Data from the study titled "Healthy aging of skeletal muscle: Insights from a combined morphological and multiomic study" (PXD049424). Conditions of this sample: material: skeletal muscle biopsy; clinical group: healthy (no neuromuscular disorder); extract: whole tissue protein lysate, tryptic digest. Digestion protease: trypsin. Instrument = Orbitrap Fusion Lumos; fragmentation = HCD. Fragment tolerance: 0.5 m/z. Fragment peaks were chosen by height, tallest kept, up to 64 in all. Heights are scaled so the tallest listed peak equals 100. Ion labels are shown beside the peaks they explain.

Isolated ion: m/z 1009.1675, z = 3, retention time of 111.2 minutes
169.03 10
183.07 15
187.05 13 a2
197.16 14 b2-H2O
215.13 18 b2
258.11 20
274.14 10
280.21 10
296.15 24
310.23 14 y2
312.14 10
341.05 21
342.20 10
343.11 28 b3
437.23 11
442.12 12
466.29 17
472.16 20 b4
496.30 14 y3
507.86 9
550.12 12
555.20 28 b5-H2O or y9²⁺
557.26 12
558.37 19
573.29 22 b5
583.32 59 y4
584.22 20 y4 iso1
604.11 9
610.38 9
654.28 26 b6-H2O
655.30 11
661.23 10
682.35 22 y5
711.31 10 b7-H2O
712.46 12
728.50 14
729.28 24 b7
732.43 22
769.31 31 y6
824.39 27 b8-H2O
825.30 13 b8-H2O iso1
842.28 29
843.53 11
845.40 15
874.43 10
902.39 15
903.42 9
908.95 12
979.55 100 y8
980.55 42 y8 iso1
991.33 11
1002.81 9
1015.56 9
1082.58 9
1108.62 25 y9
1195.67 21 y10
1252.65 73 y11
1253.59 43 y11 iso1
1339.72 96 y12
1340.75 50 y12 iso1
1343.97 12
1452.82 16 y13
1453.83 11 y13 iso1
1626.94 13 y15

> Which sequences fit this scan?
DVQETVGLPVVFDCAISGSEPISVSWYK
Confidence: 99%
Competing matches: nothing close

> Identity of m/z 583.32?
m/z 583.32 corresponds to y4, i.e. the last 4 residues (SWYK), charge 1+.

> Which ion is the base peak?
The peak at m/z 979.55 is the ion y8, which here means the last 8 residues (PISVSWYK), charge 1+.

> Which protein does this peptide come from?
Titin (TTN, Q8WZ42), residues 8992 to 9019.

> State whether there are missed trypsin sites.
Missed cleavages: none.